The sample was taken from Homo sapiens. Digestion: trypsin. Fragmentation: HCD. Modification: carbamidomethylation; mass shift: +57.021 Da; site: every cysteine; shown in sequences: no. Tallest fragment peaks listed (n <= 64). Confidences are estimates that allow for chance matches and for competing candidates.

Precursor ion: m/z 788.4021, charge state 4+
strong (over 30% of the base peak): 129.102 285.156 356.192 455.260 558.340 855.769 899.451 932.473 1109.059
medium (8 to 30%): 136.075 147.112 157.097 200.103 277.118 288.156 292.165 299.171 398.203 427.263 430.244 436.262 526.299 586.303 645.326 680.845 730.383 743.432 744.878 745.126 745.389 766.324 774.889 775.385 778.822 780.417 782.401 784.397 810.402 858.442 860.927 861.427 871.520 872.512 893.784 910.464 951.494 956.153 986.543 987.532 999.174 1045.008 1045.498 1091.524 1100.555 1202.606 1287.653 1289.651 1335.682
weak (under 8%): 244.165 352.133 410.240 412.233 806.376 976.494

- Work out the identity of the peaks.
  [(147.112, "y1"), (558.340, "y4"), (871.520, "y8"), (436.262, "y8++"), (986.543, "y9"), (1202.606, "y11"), (1289.651, "y12"), (645.326, "y12++"), (680.845, "y13++"), (774.889, "y15++"), (810.402, "y16++"), (860.927, "y17++"), (910.464, "y18++"), (1109.059, "y23++"), (782.401, "y24+++"), (855.769, "y26+++"), (899.451, "y27+++"), (932.473, "y28+++"), (956.153, "y29+++"), (157.097, "b2"), (285.156, "b3"), (356.192, "b4"), (455.260, "b5"), (586.303, "b6"), (806.376, "b8"), (951.494, "y19-NH3++"), (1100.555, "y23-NH3++"), (129.102, "a2"), (427.263, "a5"), (200.103, "int(QA)"), (292.165, "int(YK)"), (299.171, "int(VQA)"), (352.133, "int(MGY)"), (398.203, "int(PGSGV)"), (412.233, "int(KPW)"), (136.075, "Imm-Y"), (775.385, "y15++ M+1"), (861.427, "y17++ M+1")]

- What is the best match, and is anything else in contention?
  GVQAVMGYKPGSGVVTASTASSEN(+0.98)GAGKPWKK 99%

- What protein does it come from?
  Large subunit GTPase 1 homolog (LSG1, Q9H089), residues 608 to 639.